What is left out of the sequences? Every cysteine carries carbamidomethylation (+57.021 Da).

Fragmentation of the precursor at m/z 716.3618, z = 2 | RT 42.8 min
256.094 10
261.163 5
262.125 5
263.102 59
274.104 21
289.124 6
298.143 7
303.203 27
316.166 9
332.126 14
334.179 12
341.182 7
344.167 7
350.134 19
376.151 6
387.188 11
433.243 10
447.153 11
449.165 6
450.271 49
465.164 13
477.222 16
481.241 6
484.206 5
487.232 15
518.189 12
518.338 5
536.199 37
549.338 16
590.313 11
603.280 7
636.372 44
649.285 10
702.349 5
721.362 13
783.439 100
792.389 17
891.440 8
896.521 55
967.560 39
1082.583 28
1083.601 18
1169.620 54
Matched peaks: 303.203 = y3+ +VGK, 450.271 = y4+ +F, 549.338 = y5+ +V, 636.372 = y6+ +S, 783.439 = y7+ +F, 896.521 = y8+ +L, 967.560 = y9+ +A, 1082.583 = y10+ +D, 1169.620 = y11+ +S, 263.102 = b2+ +DF, 350.134 = b3+ +S, 465.164 = b4+ +D, 536.199 = b5+ +A, 649.285 = b6+ +L, 433.243 = y4-NH3+, 332.126 = b3-H2O+, 447.153 = b4-H2O+, 518.189 = b5-H2O+, 256.094 = internal SDA-H2O, 274.104 = internal SDA, 316.166 = internal FSV-H2O, 334.179 = internal FSV, 387.188 = internal SDAL, 481.241 = internal FSVF
Peptide: DFSDALFSVFVGK
Estimated confidence: confident
PTMs: none | Molecular formula: C68H98N14O20 | Cleavages seen: 9 of 12 | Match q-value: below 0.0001 | Species: Myxococcus xanthus | Observed mass: 1430.709 Da

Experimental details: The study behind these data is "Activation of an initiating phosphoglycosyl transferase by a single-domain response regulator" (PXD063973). The sample was prepared from Myxococcus xanthus DK 1622. Experimental condition: strain: DK1622 background; material: cells. The digest was prepared with trypsin. MS/MS on Orbitrap Exploris 480, fragmentation by HCD.